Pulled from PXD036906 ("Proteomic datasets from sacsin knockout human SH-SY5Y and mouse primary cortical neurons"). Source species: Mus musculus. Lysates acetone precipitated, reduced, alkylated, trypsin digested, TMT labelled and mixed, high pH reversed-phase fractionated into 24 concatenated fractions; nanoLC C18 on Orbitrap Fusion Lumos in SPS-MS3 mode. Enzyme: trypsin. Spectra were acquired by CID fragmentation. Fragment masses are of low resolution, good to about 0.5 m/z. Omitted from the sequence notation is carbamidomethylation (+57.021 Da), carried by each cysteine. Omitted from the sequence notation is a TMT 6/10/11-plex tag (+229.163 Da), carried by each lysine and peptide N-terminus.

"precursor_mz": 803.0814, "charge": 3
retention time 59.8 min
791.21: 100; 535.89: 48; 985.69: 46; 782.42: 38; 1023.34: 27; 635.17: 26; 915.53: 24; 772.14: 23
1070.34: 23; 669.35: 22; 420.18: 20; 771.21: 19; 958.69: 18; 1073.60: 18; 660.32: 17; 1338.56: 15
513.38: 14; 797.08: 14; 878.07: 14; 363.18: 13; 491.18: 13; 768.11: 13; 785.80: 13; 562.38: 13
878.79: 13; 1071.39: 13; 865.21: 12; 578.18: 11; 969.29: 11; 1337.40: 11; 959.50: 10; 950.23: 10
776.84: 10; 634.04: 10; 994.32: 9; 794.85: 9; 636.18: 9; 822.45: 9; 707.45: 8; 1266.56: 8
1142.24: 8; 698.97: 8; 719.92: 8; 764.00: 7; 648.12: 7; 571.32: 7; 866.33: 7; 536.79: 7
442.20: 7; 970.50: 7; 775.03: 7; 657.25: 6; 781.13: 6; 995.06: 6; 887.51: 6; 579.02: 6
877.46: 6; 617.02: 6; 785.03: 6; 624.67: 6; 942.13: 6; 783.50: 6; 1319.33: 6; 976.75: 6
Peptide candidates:
1. LVASGPSQTPVFETEGSAGTSR - confident
Mods: only the fixed ones; Monoisotopic mass: 2406.2230 Da; Precursor mass error: -0.2 ppm; Protein's organism: Mus musculus; Precursor neutral mass: 2406.222 Da; Order not fixed by the main ion series: L1-V2, S4-G5, P6-Q8, P10-V11, S21-R22
Annotated peaks: 363.18: y3+; 420.18: y4+; 491.18: y5+; 578.18: y6+; 635.17: y7+; 865.21: y9+; 994.32: y10+; 571.32: y11++; 669.35: y13++; 719.92: y14++; 442.20: b2+; 513.38: b3+; 657.25: b5+; 535.89: b9++; 1266.56: b11+; 634.04: b11++; 707.45: b12++; 772.14: b13++; 822.45: b14++; 915.53: b16++; 1073.60: b20++; 562.38: y11-H2O++; 660.32: y13-H2O++; 878.07: b15-H2O++; 985.69: b18-H2O++; 797.08: prec-H2O+++; 636.18: y7+ M+1; 866.33: y9+ M+1